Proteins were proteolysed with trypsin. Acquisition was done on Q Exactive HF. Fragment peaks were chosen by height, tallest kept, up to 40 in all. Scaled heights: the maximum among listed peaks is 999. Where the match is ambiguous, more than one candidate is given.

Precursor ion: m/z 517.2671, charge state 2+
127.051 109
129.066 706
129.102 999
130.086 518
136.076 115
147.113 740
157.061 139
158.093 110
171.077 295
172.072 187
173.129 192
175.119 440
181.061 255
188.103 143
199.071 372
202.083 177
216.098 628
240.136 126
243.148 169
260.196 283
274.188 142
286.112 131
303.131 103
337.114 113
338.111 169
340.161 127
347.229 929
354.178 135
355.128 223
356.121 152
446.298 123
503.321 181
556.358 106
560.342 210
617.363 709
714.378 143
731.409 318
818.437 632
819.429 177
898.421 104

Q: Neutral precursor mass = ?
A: The neutral mass is 1032.520 Da, from (m/z − 1.00728) × 2.

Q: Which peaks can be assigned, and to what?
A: 147.113 = y1 +K, 260.196 = y2 +I, 347.229 = y3 +S, 446.298 = y4 +V, 503.321 = y5 +G, 560.342 = y6 +G, 617.363 = y7 +G, 731.409 = y8 +N, 818.437 = y9 +S, 216.098 = b2 +TN, 303.131 = b3 +S, 129.102 = y1-H2O, 130.086 = y1-NH3, 714.378 = y8-NH3, 199.071 = b2-NH3, 188.103 = a2, 172.072 = internal NG, 202.083 = internal NS

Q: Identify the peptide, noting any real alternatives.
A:
  TNSNGGGVSIK (confidence 99%)

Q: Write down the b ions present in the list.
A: b2 and b3.

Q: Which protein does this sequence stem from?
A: Extracellular thaumatin domain protein (Aud_003262, A0A8H3S7X1, Aspergillus udagawae), residues 74 to 84 (other genes whose proteins hold it: 2).

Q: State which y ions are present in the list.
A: y1, y2, y3, y4, y5, y6, y7, y8 and y9.

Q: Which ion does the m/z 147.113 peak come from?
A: What appears at m/z 147.113 is y1, namely the last residue (K), charge 1+.